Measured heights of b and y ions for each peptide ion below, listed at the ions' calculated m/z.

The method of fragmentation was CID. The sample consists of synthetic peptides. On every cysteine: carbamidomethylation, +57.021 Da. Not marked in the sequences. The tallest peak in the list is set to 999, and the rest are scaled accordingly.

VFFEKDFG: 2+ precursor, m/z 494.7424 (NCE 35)
247.144 360 b2
371.674 50 y6²⁺
394.213 50 b3
445.208 40 y7²⁺
457.226 80 b7²⁺
466.230 90 y4
523.255 20 b4
595.272 100 y5
742.341 999 y6
766.377 20 b6
889.409 40 y7

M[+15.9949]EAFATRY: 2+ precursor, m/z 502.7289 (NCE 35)
182.081 80 y1
255.637 30 y4²⁺
277.085 460 b2
329.171 20 y5²⁺
338.182 120 y2
348.122 649 b3
364.690 10 y6²⁺
412.192 480 b7²⁺
429.211 10 y7²⁺
439.230 440 y3
495.191 160 b4
510.267 529 y4
566.228 60 b5
657.336 999 y5
667.276 30 b6
728.373 739 y6
823.377 100 b7
857.415 40 y7

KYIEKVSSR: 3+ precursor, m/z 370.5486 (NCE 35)
175.119 57 y1
224.629 228 y4²⁺
262.151 57 y2
288.677 114 y5²⁺
349.183 628 y3
353.198 86 y6²⁺
381.231 57 b6²⁺
405.250 29 b3
409.740 371 y7²⁺
448.251 285 y4
468.263 143 b8²⁺
491.272 999 y8²⁺
534.292 57 b4
576.346 29 y5
662.387 114 b5
705.389 29 y6